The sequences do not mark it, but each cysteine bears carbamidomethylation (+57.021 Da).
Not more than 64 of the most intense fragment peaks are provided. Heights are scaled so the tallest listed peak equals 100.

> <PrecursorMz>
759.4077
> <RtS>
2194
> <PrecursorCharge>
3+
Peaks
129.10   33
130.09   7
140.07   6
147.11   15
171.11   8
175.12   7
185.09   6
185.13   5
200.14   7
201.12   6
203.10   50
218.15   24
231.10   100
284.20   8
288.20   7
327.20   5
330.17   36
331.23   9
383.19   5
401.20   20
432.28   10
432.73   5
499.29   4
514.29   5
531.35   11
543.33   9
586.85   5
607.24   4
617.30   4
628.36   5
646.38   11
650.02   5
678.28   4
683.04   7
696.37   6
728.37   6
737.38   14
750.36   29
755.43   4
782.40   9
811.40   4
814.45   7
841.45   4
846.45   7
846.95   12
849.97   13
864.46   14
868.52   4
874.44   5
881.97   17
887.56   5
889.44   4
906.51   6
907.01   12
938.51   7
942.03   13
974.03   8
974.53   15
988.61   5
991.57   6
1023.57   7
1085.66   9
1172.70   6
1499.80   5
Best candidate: TEVALAKDM(ox)ESPTKLDVTLAK [confident, 99%]
Mods: oxidation on M9
Formula: C98H170N24O35S
Calculated mass: 2275.1981 Da
Mass error: +1.4 ppm
Intensity explained: 79%
From protein: Microtubule-associated protein 4 (MAP4, P27816)
Protein positions: 270-290
Precursor neutral mass: 2275.201 Da
Residues the ladder does not order: T1-E2, D8-E10, K14-L15
Peak labels: 147.11 is y1, 218.15 is y2, 331.23 is y3, 432.28 is y4, 531.35 is y5, 646.38 is y6, 887.56 is y8, 988.61 is y9, 1085.66 is y10, 543.33 is y10^2, 1172.70 is y11, 586.85 is y11^2, 782.40 is y14^2, 846.45 is y15^2, 881.97 is y16^2, 938.51 is y17^2, 974.03 is y18^2, 1023.57 is y19^2, 231.10 is b2, 330.17 is b3, 401.20 is b4, 514.29 is b5, 129.10 is y1-H2O, 130.09 is y1-NH3, 200.14 is y2-H2O, 201.12 is y2-NH3, 1499.80 is y14-CH4SO, 814.45 is y15-CH4SO^2, 849.97 is y16-CH4SO^2, 906.51 is y17-CH4SO^2, 942.03 is y18-CH4SO^2, 991.57 is y19-CH4SO^2, 383.19 is b4-H2O, 203.10 is a2, 171.11 is int(VA), 185.09 is int(SP), 185.13 is int(AL), 284.20 is int(VAL), 327.20 is int(PTK), 846.95 is y15^2 iso1, 907.01 is y17-CH4SO^2 iso1, 974.53 is y18^2 iso1

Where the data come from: Species of origin: Homo sapiens. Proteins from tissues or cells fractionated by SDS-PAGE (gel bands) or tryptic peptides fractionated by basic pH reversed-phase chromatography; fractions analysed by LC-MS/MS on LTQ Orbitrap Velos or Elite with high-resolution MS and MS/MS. Sample conditions: clinical group: histologically normal; time: fetal; material: heart; extract: basic reversed-phase peptide fractionation; method: basic reversed-phase fractionation, LTQ Orbitrap Elite; fraction: 01. Digestion protease: trypsin. These are HCD spectra.